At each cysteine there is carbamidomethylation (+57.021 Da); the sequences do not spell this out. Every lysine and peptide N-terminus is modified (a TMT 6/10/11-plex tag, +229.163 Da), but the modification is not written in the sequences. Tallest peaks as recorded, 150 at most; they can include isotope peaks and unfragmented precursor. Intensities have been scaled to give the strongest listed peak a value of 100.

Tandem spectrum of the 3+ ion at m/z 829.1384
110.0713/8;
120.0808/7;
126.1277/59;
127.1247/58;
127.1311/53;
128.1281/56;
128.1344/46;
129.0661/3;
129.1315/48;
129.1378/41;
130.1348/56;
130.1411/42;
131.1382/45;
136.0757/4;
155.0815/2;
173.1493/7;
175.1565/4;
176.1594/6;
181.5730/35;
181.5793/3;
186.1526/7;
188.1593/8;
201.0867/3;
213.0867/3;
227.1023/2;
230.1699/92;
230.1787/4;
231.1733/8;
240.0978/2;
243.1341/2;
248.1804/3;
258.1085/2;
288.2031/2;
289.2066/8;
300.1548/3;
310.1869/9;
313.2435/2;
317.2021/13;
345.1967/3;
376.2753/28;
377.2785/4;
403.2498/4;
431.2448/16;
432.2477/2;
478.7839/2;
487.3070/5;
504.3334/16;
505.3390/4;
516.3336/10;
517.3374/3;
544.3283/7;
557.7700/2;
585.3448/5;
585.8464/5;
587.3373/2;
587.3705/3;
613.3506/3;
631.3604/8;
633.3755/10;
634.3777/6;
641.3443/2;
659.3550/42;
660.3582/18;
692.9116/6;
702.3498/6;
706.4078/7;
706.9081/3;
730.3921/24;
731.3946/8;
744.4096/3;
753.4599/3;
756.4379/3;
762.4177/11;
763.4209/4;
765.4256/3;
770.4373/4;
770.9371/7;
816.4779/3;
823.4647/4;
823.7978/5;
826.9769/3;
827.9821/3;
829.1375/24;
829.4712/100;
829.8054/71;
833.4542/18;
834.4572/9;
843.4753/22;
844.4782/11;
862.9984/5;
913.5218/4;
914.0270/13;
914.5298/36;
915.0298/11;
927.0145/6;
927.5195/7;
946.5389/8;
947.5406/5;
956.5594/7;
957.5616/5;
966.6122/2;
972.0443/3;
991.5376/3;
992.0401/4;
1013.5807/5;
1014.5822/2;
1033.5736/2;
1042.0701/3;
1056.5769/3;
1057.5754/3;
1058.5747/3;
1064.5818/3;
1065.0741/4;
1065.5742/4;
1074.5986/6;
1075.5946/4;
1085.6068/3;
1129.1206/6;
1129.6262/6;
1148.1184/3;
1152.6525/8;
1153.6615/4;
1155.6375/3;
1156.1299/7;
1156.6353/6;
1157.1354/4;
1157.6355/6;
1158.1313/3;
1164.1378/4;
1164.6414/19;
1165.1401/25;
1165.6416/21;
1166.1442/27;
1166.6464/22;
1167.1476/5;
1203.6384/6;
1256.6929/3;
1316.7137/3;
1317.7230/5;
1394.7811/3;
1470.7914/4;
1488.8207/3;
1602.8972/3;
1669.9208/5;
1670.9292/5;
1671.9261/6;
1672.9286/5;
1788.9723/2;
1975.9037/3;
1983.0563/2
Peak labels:
  376.2753 y1
  504.3334 y2
  633.3755 y3
  762.4177 y4
  833.4542 y5
  946.5389 y6
  1074.5986 y7
  1203.6384 y8
  1316.7137 y9
  765.4256 y11++
  914.0270 y14++
  317.2021 b1
  431.2448 b2
  544.3283 b3
  659.3550 b4
  730.3921 b5
  843.4753 b6
  956.5594 b7
  1013.5807 b8
  585.3448 b9++
  706.4078 b11++
  770.4373 b12++
  826.9769 b13++
  927.0145 b15++
  991.5376 b16++
  487.3070 y2-NH3
  744.4096 y4-H2O
  1056.5769 y7-H2O
  641.3443 b4-H2O
  1152.6525 b9-NH3
  1394.7811 b11-NH3
  289.2066 a1
  403.2498 a2
  516.3336 a3
  631.3604 a4
  823.4647 precursor-NH3+++
  829.1375 precursor+++
  201.0867 internal AE
  240.0978 internal EQ-H2O
  243.1341 internal LE
  258.1085 internal EQ
  300.1548 internal IDA
  230.1699 whole tag
  126.1277 tag reporter
  127.1247 tag reporter
  127.1311 tag reporter
  128.1281 tag reporter
  128.1344 tag reporter
  129.1315 tag reporter
  129.1378 tag reporter
  130.1348 tag reporter
  130.1411 tag reporter
  131.1382 tag reporter
  231.1733 whole tag isotope
  377.2785 y1 isotope
  432.2477 b2 isotope
  505.3390 y2 isotope
  517.3374 a3 isotope
  585.8464 b9++ isotope
  634.3777 y3 isotope
  660.3582 b4 isotope
  706.9081 b11++ isotope
  731.3946 b5 isotope
  763.4209 y4 isotope
  770.9371 b12++ isotope
  823.7978 precursor-NH3+++ isotope
  834.4572 y5 isotope
  844.4782 b6 isotope
  927.5195 b15++ isotope
  947.5406 y6 isotope
  957.5616 b7 isotope
  992.0401 b16++ isotope
  1014.5822 b8 isotope
  1057.5754 y7-H2O isotope
  1058.5747 y7-H2O 2nd isotope
  1075.5946 y7 isotope
  1153.6615 b9-NH3 isotope
Possible peptides:
#1 SNIDALLGRLEQIAEEQK | 0.99
Modifications: only the fixed ones | Molecular formula: C102[13C]8H187N27[15N]2O35 | Precursor error: -0.8 ppm | Intensity explained: 64% | Bonds covered: 17 of 17 | From protein: RNA-binding protein Raly (Raly, Q64012) | Protein positions: 199-216 | Organism: Mus musculus

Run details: Sample from Mus musculus. The sample: strain: C57BL/6J background; material: hippocampus; time: postnatal day 20; extract: total proteome (phospho-enrichment flow-through), high-pH reversed-phase fraction; tmt mix: 5 control and 5 Ndr1/2 double knockout hippocampi; fraction: high-pH fraction 4. The protein sample was treated with trypsin for digestion. Instrument: Orbitrap Eclipse; fragmentation: HCD.